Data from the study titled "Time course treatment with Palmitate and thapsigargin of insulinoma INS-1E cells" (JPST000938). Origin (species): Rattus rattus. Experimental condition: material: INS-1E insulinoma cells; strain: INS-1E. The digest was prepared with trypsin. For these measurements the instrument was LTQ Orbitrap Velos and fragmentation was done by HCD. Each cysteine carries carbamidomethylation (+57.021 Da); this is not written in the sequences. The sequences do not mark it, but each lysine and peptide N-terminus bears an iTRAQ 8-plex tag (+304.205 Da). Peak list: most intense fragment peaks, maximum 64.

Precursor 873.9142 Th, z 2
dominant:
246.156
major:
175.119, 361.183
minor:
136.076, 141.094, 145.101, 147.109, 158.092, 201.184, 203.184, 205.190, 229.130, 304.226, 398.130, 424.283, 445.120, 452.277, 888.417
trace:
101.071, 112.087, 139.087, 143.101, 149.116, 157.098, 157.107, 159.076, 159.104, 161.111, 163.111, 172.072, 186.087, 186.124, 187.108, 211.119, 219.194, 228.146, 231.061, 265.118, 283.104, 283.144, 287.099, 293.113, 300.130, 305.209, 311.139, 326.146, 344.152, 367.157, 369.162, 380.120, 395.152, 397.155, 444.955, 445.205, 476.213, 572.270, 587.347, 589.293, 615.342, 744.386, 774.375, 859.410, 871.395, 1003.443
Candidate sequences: {"FYEDNGQLDDAR": "confident, 99%"}
Modified residues: only the fixed ones
Error: -1.4 ppm
Protein: Pre-mRNA-splicing factor SYF1 (Xab2, Q99PK0)
Position in protein: 404-415
Order taken from the database: G6-Q7
Fragment ions:
y1 +R	175.119
y2 +A	246.156
y3 +D	361.183
y4 +D	476.213
y5 +L	589.293
y7 +GQ	774.375
y8 +N	888.417
y9 +D	1003.443
b1 +F	452.277
b2 +Y	615.342
b3 +E	744.386
b4 +D	859.410
y1-H2O	157.107
y1-NH3	158.092
y2-H2O	228.146
y2-NH3	229.130
y3-NH3	344.152
y5-NH3	572.270
y8-NH3	871.395
a1	424.283
a2	587.347
int(NG)	172.072
int(GQ)	186.087
int(DD)	231.061
int(YE-CO)	265.118
int(DNG)	287.099
int(YE)	293.113
int(NGQ)	300.130
Q immonium	101.071
R-NH3 immonium	112.087
Y immonium	136.076
whole tag	305.209